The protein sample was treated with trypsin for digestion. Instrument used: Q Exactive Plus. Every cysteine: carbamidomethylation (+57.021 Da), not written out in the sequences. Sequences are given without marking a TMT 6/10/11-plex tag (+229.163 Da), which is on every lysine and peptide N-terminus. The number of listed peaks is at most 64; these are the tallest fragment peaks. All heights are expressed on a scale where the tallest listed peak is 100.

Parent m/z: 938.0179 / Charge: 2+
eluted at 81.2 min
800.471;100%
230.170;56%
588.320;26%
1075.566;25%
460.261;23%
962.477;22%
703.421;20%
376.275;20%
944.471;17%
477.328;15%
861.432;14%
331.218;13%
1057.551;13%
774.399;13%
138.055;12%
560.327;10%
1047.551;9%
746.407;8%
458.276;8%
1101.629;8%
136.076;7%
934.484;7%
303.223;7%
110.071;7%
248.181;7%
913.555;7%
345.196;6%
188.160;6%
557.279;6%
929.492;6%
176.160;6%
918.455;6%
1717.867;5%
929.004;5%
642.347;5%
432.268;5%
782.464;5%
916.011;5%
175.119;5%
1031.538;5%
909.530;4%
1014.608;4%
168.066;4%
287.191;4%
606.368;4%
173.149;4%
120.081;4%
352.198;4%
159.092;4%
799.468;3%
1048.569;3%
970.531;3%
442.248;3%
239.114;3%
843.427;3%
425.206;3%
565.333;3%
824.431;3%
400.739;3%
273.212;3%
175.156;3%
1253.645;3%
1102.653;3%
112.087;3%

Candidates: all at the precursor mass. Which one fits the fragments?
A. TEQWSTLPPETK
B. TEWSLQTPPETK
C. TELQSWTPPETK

It is A, TEQWSTLPPETK.

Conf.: high
Ion assignments: 159.09 (immonium W); 230.17 (whole tag); 303.22 (a1); 331.22 (b1); 376.28 (y1); 425.21 (int(PPET)); 432.27 (a2); 442.25 (b2-H2O); 460.26 (b2); 477.33 (y2); 560.33 (a3); 588.32 (b3); 606.37 (y3); 703.42 (y4); 746.41 (a4); 774.40 (b4); 782.46 (y5-H2O); 800.47 (y5); 843.43 (b5-H2O); 861.43 (b5); 913.56 (y6); 929.00 (precursor-H2O 2+); 934.48 (a6); 944.47 (b6-H2O); 962.48 (b6); 1014.61 (y7); 1057.55 (b7-H2O); 1075.57 (b7); 1101.63 (y8)